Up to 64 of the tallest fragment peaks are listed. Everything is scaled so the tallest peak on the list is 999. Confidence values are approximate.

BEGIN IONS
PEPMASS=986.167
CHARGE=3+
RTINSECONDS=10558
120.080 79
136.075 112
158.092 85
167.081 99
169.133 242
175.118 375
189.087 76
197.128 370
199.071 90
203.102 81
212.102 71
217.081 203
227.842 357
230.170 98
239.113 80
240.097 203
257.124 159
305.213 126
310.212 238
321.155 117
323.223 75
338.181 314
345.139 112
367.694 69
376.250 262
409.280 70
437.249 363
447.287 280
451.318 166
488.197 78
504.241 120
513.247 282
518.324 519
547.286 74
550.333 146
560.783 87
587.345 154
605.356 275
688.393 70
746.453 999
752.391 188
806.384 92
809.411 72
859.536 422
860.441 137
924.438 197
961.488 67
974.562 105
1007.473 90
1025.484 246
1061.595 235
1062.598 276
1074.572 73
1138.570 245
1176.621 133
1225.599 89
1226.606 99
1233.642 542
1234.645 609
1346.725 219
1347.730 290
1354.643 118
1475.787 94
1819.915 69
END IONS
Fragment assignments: y1 +R at 175.118, y2 +Y at 338.181, y3 +V at 437.249, y4 +I at 550.333, y6 +PV at 746.453, y7 +I at 859.536, y8 +D at 974.562, y9 +S at 1061.595, y10 +D at 1176.621, y11 +G at 1233.642, y12 +L at 1346.725, b1 +(+304.21)-A at 376.250, b2 +A at 447.287, b3 +A at 518.324, b4 +S at 605.356, b5 +M(+15.99) at 752.391, b6 +G at 809.411, b7 +D at 924.438, b8 +T at 1025.484, b9 +L at 1138.570, b10 +S at 1225.599, b11 +E at 1354.643, y1-NH3 at 158.092, y2-NH3 at 321.155, b4-H2O at 587.345, b5-CH4SO at 688.393, b7-CH4SO at 860.441, b8-CH4SO at 961.488, b8-H2O at 1007.473, b9-CH4SO at 1074.572, PV-CO internal at 169.133, DT-CO internal at 189.087, PV internal at 197.128, DT-H2O internal at 199.071, DT internal at 217.081, QQ internal at 257.124, IPV internal at 310.212, SEQ internal at 345.139, PVIV internal at 409.280, immonium Y at 136.075, whole tag at 305.213, y9 13C at 1062.598, b10 13C at 1226.606, y11 13C at 1234.645, y12 13C at 1347.730
Likeliest peptide: (+304.21)-AAASM(+15.99)GDTLSEQQLGDSDIPVIVYR (prob. 99%)
Formula: C120[13C]7H207N31[15N]2O45S
Calculated monoisotopic mass: 2955.4820 Da
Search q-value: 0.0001
Species: Homo sapiens
Neutral mass: 2955.479 Da
Order not shown by the fragments: P20-V21

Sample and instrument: Sample origin: Homo sapiens. Sample conditions: method: TMTpro 18-plex, Orbitrap HCD MS2. Proteins were cut into peptides with trypsin. Fragmentation method: HCD.